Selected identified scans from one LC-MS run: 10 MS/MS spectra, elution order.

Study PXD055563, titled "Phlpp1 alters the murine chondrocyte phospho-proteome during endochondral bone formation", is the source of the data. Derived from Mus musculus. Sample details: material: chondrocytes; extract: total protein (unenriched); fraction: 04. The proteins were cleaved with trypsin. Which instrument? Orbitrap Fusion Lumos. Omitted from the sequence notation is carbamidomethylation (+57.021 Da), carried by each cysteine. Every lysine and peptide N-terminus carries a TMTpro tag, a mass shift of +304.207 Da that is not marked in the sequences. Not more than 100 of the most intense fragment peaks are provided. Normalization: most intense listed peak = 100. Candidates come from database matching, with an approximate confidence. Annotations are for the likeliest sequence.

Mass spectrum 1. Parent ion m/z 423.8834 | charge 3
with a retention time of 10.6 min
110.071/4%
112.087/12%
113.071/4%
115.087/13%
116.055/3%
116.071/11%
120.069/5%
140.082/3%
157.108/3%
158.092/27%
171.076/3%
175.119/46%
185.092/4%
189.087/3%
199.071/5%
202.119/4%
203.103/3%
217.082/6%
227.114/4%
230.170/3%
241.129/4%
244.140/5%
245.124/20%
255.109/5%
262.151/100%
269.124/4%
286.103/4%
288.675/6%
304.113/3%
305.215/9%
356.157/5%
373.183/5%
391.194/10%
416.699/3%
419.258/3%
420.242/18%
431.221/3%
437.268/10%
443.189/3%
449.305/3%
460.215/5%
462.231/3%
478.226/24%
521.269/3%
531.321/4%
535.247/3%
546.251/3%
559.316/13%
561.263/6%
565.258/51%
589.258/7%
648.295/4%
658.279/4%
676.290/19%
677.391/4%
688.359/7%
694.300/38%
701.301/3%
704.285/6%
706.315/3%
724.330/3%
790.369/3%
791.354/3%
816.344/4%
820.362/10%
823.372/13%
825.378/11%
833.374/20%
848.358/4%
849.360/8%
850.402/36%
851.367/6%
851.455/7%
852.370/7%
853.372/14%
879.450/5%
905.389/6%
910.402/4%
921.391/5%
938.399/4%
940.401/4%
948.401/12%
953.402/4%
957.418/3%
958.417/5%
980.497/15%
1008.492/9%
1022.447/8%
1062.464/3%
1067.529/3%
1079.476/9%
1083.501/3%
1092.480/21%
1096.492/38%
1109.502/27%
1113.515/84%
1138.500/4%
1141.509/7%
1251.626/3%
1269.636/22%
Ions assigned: [(175.119, "y1 +R"), (262.151, "y2 +S"), (391.194, "y3 +E"), (478.226, "y4 +S"), (565.258, "y5 +S"), (694.300, "y6 +E"), (850.402, "y7 +R"), (420.242, "b1 +D"), (288.675, "b2^2+ +R"), (879.450, "b5 +ESS"), (1008.492, "b6 +E"), (157.108, "y1-H2O"), (158.092, "y1-NH3"), (244.140, "y2-H2O"), (245.124, "y2-NH3"), (373.183, "y3-H2O"), (460.215, "y4-H2O"), (676.290, "y6-H2O"), (833.374, "y7-NH3"), (416.699, "y7-H2O^2+"), (559.316, "b2-NH3"), (688.359, "b3-NH3"), (431.221, "b5-H2O^2+"), (677.391, "a3"), (851.455, "a5"), (980.497, "a6"), (1269.636, "prec"), (189.087, "ES-CO internal"), (199.071, "ES-H2O internal"), (217.082, "ES internal"), (286.103, "ESS-H2O internal"), (304.113, "ESS internal"), (112.087, "immonium R-NH3"), (305.215, "cleaved tag")]
Assignment: DRESSESR, near certain, 99%
Precursor mass error: +0.2 ppm | Explained intensity: 53% | Neutral mass: 1268.628 Da | Stretches of unproven order: none

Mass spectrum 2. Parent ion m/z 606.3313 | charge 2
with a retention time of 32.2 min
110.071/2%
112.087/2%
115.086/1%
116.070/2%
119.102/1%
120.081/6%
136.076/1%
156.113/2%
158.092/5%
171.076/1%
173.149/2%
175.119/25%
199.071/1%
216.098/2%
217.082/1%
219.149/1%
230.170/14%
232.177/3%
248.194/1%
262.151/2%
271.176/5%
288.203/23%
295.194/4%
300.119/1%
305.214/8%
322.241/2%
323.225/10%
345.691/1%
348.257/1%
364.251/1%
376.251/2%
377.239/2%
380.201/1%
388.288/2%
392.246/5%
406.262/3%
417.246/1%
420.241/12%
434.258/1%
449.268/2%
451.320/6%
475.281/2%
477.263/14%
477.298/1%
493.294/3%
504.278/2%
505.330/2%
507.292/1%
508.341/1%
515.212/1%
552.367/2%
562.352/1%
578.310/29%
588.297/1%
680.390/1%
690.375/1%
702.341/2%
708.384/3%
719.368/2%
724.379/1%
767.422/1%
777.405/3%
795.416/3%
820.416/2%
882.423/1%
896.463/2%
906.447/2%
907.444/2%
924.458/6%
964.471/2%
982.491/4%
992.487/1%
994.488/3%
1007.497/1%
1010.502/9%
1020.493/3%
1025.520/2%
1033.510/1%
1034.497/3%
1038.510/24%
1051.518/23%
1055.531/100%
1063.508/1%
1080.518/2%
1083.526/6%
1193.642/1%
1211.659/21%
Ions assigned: [(175.119, "y1 +R"), (288.203, "y2 +L"), (417.246, "y3 +E"), (504.278, "y4 +S"), (719.368, "y6 +NT"), (820.416, "y7 +T"), (392.246, "b1 +S"), (493.294, "b2 +T"), (708.384, "b4 +NT"), (795.416, "b5 +S"), (924.458, "b6 +E"), (158.092, "y1-NH3"), (271.176, "y2-NH3"), (588.297, "y5-NH3"), (702.341, "y6-NH3"), (475.281, "b2-H2O"), (690.375, "b4-H2O"), (777.405, "b5-H2O"), (906.447, "b6-H2O"), (364.251, "a1"), (680.390, "a4"), (767.422, "a5"), (896.463, "a6"), (1211.659, "prec"), (112.087, "immonium R-NH3"), (305.214, "cleaved tag")]
Assignment: STNTSELR, near certain, 99%
Precursor mass error: +0.2 ppm | Explained intensity: 28% | Neutral mass: 1210.648 Da | Stretches of unproven order: N3-T4

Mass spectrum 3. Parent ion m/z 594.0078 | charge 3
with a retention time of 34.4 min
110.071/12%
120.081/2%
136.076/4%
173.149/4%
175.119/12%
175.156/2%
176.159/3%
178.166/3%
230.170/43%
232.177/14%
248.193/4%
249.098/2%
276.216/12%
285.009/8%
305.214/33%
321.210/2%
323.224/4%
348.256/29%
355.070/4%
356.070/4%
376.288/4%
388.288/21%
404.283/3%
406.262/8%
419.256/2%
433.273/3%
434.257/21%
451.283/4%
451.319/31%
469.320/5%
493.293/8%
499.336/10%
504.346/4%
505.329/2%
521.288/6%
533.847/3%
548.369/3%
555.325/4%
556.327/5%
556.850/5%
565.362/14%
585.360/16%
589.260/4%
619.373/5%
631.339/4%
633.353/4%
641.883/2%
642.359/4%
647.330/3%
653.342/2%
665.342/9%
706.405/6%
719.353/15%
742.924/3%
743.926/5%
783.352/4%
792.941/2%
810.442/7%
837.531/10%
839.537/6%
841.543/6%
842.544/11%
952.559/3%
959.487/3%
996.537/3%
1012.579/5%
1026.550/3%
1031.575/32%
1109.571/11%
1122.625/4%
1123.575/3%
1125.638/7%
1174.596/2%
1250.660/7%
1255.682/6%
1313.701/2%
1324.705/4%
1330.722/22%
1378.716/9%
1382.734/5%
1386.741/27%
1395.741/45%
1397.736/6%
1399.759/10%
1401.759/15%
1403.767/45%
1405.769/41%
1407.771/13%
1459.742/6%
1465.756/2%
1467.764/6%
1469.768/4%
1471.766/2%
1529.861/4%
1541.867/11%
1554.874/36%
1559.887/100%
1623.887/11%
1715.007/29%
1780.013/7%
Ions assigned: [(451.319, "y1 +K"), (565.362, "y2 +N"), (499.336, "y3^2+ +K"), (556.850, "y4^2+ +D"), (434.257, "b1 +E"), (521.288, "b2 +S"), (783.352, "b4 +M(+15.99)D"), (719.353, "b4-CH4SO"), (406.262, "a1"), (493.293, "a2"), (1780.013, "prec"), (305.214, "cleaved tag")]
Assignment: ESM(+15.99)DKNK, very likely, 90%
Precursor mass error: -0.1 ppm | Explained intensity: 15% | Neutral mass: 1779.002 Da | Stretches of unproven order: none

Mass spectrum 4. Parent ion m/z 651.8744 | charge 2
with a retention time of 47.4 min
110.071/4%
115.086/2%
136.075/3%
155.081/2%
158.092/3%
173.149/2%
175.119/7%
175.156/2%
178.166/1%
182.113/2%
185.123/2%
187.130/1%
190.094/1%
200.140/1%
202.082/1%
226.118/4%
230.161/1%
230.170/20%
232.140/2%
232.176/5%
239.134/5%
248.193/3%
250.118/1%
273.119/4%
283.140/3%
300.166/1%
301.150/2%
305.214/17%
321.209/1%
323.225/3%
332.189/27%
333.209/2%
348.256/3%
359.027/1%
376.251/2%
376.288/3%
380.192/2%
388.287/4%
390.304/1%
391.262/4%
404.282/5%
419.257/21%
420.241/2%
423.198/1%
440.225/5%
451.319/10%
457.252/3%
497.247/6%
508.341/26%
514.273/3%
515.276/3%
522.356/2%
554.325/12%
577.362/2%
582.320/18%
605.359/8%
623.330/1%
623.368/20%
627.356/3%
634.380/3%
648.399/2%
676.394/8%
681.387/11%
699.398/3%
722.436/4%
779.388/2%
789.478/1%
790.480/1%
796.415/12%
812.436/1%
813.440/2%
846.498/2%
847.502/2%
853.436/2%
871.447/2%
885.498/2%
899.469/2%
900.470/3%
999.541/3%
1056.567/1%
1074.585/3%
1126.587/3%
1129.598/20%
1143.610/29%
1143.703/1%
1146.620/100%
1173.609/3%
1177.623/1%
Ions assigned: [(175.119, "y1 +R"), (232.140, "y2 +G"), (457.252, "y4 +PQ"), (514.273, "y5 +G"), (627.356, "y6 +L"), (812.436, "y8 +NA"), (899.469, "y9 +S"), (404.282, "b1 +V"), (605.359, "b3 +SN"), (676.394, "b4 +A"), (789.478, "b5 +L"), (846.498, "b6 +G"), (158.092, "y1-NH3"), (440.225, "y4-NH3"), (497.247, "y5-NH3"), (376.288, "a1"), (577.362, "a3"), (648.399, "a4"), (305.214, "cleaved tag")]
Assignment: VSNALGPQGR, very likely, 90%
Precursor mass error: -2.6 ppm | Explained intensity: 15% | Neutral mass: 1301.734 Da | Stretches of unproven order: P7-Q8

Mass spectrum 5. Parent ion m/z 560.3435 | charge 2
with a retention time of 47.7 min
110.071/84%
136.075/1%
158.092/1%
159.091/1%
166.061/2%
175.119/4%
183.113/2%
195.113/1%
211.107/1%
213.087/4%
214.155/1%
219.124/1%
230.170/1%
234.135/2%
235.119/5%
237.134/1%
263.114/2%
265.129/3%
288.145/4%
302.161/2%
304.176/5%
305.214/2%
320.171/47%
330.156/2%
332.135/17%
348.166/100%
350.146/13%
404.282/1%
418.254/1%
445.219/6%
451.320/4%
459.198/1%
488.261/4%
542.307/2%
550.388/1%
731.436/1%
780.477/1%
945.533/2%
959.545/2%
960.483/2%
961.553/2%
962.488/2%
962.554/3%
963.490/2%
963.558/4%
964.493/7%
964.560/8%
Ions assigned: [(175.119, "y1 +R"), (404.282, "b1 +V"), (731.436, "b4 +QQA"), (158.092, "y1-NH3"), (305.214, "cleaved tag")]
Assignment: VQQALTR, very likely, 90%
Precursor mass error: -0.7 ppm | Explained intensity: 3% | Neutral mass: 1118.672 Da | Stretches of unproven order: Q2-A4, L5-T6

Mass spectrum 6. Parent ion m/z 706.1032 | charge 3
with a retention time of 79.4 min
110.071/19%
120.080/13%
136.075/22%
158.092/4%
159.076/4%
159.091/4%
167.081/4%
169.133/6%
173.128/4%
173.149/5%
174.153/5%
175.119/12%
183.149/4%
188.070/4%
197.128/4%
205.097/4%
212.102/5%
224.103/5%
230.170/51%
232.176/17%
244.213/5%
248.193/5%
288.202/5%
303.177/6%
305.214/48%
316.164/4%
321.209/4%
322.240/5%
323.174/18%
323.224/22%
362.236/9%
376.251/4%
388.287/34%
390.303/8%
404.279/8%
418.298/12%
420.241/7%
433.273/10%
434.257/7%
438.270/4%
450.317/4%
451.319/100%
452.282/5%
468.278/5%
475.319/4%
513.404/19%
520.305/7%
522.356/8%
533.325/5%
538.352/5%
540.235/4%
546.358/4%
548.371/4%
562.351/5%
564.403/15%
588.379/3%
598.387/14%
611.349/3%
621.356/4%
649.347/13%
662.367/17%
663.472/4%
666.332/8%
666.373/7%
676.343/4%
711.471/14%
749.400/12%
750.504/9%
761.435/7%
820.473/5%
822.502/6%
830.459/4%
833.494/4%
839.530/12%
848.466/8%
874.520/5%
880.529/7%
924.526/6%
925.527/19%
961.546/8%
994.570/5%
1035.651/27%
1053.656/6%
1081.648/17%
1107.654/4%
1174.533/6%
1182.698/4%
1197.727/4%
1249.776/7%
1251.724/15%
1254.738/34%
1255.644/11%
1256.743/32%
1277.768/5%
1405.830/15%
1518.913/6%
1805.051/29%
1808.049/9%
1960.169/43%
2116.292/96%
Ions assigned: [(451.319, "y1 +K"), (598.387, "y2 +F"), (711.471, "y3 +L"), (839.530, "y4 +Q"), (1035.651, "y6 +PV"), (362.236, "b1 +G"), (433.273, "b2 +A"), (520.305, "b3 +S"), (649.347, "b4 +E"), (1081.648, "b5 +K"), (1277.768, "b7 +PV"), (1405.830, "b8 +Q"), (1518.913, "b9 +L"), (833.494, "b10^2+ +F"), (822.502, "y4-NH3"), (621.356, "a4"), (1053.656, "a5"), (1249.776, "a7"), (2116.292, "prec"), (438.270, "PVQL internal"), (120.080, "immonium F"), (305.214, "cleaved tag")]
Assignment: GASEKPVQLFK, near certain, 99%
Precursor mass error: +0.2 ppm | Explained intensity: 37% | Neutral mass: 2115.288 Da | Stretches of unproven order: P6-V7

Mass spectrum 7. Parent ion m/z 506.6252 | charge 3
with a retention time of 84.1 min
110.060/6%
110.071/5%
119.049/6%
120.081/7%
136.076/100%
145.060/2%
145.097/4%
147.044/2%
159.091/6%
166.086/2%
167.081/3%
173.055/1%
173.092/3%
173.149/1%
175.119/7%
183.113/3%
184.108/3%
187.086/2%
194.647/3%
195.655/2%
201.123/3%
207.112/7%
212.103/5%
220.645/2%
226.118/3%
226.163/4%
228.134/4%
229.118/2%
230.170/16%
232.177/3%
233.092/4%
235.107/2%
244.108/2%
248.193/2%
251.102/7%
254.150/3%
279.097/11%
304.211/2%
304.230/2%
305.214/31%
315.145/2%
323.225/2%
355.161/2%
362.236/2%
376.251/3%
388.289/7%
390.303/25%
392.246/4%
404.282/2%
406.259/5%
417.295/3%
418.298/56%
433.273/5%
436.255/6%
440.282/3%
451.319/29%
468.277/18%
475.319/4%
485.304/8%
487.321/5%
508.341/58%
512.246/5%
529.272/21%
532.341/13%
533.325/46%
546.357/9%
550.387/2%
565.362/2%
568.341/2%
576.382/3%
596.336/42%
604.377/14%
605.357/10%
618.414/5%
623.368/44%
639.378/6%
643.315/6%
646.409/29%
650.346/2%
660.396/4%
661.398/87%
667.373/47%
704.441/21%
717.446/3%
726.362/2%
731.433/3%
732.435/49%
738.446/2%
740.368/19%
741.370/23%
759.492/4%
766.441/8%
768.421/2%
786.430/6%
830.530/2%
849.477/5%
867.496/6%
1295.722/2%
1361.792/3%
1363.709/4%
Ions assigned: [(451.319, "y1 +K"), (226.163, "y1^2+"), (508.341, "y2 +G"), (623.368, "y3 +D"), (786.430, "y4 +Y"), (418.298, "b1 +I"), (604.377, "b2 +W"), (661.398, "b3 +G"), (732.435, "b4 +A"), (605.357, "y3-H2O"), (768.421, "y4-H2O"), (390.303, "a1"), (576.382, "a2"), (704.441, "a4"), (145.060, "DG-CO internal"), (173.055, "DG internal"), (207.112, "AY-CO internal"), (235.107, "AY internal"), (244.108, "WG internal"), (251.102, "YD-CO internal"), (279.097, "YD internal"), (315.145, "WGA internal"), (136.076, "immonium Y"), (159.091, "immonium W"), (305.214, "cleaved tag")]
Assignment: IWGAYDGK, near certain, 99%
Precursor mass error: +0.2 ppm | Explained intensity: 53% | Neutral mass: 1516.854 Da | Stretches of unproven order: none

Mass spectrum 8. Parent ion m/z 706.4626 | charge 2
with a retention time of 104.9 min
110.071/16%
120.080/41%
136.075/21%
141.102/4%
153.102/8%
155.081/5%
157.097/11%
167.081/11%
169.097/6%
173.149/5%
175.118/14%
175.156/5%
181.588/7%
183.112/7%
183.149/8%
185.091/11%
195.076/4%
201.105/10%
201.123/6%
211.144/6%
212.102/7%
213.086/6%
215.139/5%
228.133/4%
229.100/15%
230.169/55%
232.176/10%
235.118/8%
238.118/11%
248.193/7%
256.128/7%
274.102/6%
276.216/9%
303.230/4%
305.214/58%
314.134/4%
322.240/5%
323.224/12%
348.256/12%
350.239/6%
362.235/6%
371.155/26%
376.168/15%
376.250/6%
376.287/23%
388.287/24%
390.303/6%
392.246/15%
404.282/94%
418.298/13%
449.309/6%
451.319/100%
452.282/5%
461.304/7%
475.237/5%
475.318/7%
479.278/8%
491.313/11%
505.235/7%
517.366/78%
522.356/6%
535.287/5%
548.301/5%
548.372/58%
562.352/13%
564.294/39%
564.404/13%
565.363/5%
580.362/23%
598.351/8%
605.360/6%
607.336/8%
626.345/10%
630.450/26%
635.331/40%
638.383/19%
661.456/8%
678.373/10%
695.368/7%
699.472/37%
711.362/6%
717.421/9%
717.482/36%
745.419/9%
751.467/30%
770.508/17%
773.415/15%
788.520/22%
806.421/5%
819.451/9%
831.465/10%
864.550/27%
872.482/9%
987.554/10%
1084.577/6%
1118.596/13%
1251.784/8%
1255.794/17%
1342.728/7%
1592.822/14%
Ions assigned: [(451.319, "y1 +K"), (548.372, "y2 +P"), (661.456, "y3 +L"), (461.304, "y5^2+ +FL"), (404.282, "b1 +V"), (491.313, "b2 +S"), (638.383, "b3 +F"), (751.467, "b4 +L"), (864.550, "b5 +L"), (376.287, "a1"), (120.080, "immonium F"), (305.214, "cleaved tag")]
Assignment: VSFLLPK, very likely, 95%
Precursor mass error: +0.8 ppm | Explained intensity: 31% | Neutral mass: 1410.911 Da | Stretches of unproven order: none

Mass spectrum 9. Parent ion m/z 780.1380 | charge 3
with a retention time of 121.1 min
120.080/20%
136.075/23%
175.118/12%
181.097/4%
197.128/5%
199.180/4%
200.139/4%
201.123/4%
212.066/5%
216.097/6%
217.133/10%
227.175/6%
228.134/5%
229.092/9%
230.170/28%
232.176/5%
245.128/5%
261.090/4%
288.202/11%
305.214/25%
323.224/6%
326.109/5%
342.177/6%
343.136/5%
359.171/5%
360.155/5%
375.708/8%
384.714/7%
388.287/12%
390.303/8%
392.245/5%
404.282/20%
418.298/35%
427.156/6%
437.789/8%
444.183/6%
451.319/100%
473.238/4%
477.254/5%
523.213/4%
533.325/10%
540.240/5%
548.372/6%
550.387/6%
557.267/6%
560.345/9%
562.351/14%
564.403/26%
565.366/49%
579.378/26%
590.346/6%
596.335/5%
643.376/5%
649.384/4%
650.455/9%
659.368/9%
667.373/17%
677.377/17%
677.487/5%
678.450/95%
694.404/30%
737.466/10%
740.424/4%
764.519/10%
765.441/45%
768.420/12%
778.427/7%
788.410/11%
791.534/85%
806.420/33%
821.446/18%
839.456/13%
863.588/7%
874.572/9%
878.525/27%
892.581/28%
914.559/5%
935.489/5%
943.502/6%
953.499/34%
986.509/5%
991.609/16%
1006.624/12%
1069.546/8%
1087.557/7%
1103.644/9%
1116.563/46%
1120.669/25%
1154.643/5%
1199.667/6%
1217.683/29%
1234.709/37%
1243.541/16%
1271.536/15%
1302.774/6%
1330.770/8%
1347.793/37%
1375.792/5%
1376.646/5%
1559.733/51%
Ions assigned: [(451.319, "y1 +K"), (579.378, "y2 +Q"), (694.404, "y3 +D"), (765.441, "y4 +A"), (878.525, "y5 +L"), (991.609, "y6 +L"), (418.298, "b1 +I"), (565.366, "b2 +F"), (678.450, "b3 +L"), (791.534, "b4 +L"), (892.581, "b5 +T"), (1006.624, "b6 +N"), (1120.669, "b7 +N"), (1234.709, "b8 +N"), (1347.793, "b9 +L"), (562.351, "y2-NH3"), (677.377, "y3-NH3"), (874.572, "b5-H2O"), (1103.644, "b7-NH3"), (1217.683, "b8-NH3"), (1330.770, "b9-NH3"), (390.303, "a1"), (650.455, "a3"), (199.180, "LL-CO internal"), (200.139, "NL-CO internal"), (216.097, "TN internal"), (227.175, "LL internal"), (228.134, "NL internal"), (229.092, "NN internal"), (342.177, "NNL internal"), (343.136, "NNN internal"), (444.183, "TNNN internal"), (120.080, "immonium F"), (305.214, "cleaved tag")]
Assignment: IFLLTNNNLLLADQK, near certain, 99%
Precursor mass error: +0.2 ppm | Explained intensity: 55% | Neutral mass: 2337.392 Da | Stretches of unproven order: none
Apparently also in the isolation window: YGAATANYMEVVSLLK [z=3] - y2 564.403, b3 596.335, b4 667.373, y3 677.487, y4 764.519, b5 768.420, b6 839.456, y5 863.588, b7 953.499, b8 1116.563, b10 1376.646

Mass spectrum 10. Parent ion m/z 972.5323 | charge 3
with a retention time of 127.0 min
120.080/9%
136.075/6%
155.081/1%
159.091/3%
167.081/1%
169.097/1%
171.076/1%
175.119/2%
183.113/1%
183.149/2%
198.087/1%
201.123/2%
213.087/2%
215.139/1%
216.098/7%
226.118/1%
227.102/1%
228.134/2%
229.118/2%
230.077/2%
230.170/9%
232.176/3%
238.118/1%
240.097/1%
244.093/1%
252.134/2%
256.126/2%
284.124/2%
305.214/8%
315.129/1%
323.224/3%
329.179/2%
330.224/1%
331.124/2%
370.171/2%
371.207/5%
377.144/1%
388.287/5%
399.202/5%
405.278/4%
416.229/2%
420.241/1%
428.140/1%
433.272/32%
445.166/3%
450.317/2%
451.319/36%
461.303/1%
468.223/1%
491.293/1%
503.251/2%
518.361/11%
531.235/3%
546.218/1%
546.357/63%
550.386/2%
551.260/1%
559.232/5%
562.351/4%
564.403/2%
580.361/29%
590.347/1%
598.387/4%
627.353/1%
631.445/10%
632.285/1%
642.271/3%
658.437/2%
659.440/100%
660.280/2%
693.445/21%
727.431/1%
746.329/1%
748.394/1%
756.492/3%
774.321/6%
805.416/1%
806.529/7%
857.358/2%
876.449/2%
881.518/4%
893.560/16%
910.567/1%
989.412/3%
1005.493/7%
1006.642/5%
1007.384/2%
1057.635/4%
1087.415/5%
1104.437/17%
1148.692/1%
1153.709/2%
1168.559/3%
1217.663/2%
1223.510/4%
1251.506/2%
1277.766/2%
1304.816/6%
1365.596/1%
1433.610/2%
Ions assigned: [(451.319, "y1 +K"), (580.361, "y2 +E"), (693.445, "y3 +L"), (806.529, "y4 +L"), (893.560, "y5 +S"), (1006.642, "y6 +L"), (1153.709, "y7 +F"), (433.272, "b1 +Q"), (546.357, "b2 +I"), (659.440, "b3 +I"), (756.492, "b4 +P"), (910.567, "b6 +PG"), (1057.635, "b7 +F"), (1217.663, "b8 +C"), (562.351, "y2-H2O"), (405.278, "a1"), (518.361, "a2"), (631.445, "a3"), (155.081, "PG internal"), (183.113, "LS-H2O internal"), (198.087, "TN-H2O internal"), (201.123, "LS internal"), (216.098, "TN internal"), (230.077, "ND internal"), (252.134, "PPG internal"), (331.124, "TND internal"), (377.144, "NDF internal"), (399.202, "PPGF internal"), (445.166, "NTND internal"), (559.232, "PPGFC internal"), (660.280, "PPGFCT internal"), (120.080, "immonium F"), (305.214, "cleaved tag")]
Assignment: QIIPPGFCTNTNDFLSLLEK, near certain, 99%
Precursor mass error: -0.3 ppm | Explained intensity: 70% | Neutral mass: 2914.575 Da | Stretches of unproven order: P5-G6, T9-D13